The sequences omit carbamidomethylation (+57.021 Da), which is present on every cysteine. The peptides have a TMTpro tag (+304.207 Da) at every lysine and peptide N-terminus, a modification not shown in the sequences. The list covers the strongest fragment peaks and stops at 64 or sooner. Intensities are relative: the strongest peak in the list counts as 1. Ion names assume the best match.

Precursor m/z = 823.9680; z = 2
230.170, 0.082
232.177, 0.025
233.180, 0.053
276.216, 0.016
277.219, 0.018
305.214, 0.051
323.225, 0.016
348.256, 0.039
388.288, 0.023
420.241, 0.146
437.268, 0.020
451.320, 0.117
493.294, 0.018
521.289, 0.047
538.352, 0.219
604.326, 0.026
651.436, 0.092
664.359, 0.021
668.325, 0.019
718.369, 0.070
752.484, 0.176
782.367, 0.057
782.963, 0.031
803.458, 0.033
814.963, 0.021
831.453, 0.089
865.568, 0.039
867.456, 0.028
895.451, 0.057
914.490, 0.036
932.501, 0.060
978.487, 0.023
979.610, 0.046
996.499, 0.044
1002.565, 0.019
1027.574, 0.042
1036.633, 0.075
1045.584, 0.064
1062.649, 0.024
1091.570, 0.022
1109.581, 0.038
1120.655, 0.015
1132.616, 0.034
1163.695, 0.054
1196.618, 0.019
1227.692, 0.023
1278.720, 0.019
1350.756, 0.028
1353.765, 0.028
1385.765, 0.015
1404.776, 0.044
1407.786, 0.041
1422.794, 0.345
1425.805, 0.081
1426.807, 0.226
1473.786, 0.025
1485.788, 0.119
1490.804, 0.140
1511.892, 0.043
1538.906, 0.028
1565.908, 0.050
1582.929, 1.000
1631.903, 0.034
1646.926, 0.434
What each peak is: y(1) (451.320), y(2) (538.352), y(3) (651.436), y(4) (752.484), y(5) (865.568), y(6) (979.610), y(8) (1227.692), b(1) (420.241), b(2) (521.289), b(3) (668.325), b(4) (782.367), b(5) (895.451), b(6) (996.499), b(7) (1109.581), b(8) (1196.618), y(7)-CH4SO (1062.649), y(8)-CH4SO (1163.695), b(3)-CH4SO (604.326), b(4)-CH4SO (718.369), b(5)-CH4SO (831.453), b(6)-CH4SO (932.501), b(6)-H2O (978.487), b(7)-CH4SO (1045.584), b(7)-H2O (1091.570), b(8)-CH4SO (1132.616), a(2) (493.294), a(5) (867.456), p-H2O 2+ (814.963), p (1646.926), tag ion (305.214)
Peptide candidates:
* DTM[Oxidation]NITISK (99%)
PTMs: oxidation on M3
Formula: C58[13C]14H125N13[15N]4O23S
Theoretical neutral mass: 1645.9206 Da
Error: +0.5 ppm
Share of listed intensity explained: 43%
Bond coverage: 8 of 8
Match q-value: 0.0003
Order taken from the database: none

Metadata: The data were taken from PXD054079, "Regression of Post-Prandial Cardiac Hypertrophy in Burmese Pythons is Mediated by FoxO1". The specimen is from Python bivittatus. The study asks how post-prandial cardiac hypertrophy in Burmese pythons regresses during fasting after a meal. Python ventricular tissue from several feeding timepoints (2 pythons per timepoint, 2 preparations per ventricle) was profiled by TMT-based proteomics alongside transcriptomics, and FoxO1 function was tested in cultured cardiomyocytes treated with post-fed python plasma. Sample details: material: heart ventricle tissue; mixed: pooled feeding timepoints (TMT multiplex). The protein sample was treated with trypsin for digestion. Run on Q Exactive HF-X. Processing: isotope clusters collapsed and converted to charge 1; other peaks left as measured.